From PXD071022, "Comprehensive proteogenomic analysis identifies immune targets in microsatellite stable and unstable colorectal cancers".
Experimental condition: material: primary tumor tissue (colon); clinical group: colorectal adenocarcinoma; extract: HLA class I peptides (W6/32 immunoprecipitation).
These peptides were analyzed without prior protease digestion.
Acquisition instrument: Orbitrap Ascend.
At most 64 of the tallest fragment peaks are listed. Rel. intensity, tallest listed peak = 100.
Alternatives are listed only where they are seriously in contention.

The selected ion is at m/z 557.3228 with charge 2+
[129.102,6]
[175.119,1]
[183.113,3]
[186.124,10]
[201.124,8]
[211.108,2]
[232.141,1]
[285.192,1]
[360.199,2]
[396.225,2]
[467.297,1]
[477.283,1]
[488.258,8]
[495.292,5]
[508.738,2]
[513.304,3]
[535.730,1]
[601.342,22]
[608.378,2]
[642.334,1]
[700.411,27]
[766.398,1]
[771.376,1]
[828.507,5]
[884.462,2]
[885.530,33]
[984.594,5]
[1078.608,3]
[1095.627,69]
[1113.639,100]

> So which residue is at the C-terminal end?
R = arginine.

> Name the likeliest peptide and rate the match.
EVGKVIQQGR
Estimated probability: 99%

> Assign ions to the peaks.
y1 at 175.119, a2 at 201.124, b2-H2O at 211.108, y2 at 232.141, VGK internal at 285.192, y3 at 360.199, b4-H2O at 396.225, y4 at 488.258, b5-H2O at 495.292, b5 at 513.304, y5 at 601.342, b6-H2O at 608.378, y6 at 700.411, y7 at 828.507, y8 at 885.530, y9 at 984.594, precursor at 1113.639

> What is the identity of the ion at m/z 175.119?
At m/z 175.119 the ion is y1, which denotes the last residue (R), charge 1+.

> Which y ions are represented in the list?
y1, y2, y3, y4, y5, y6, y7, y8 and y9.

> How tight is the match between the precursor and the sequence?
m/z (calc) = 557.3224; error = +0.8 ppm.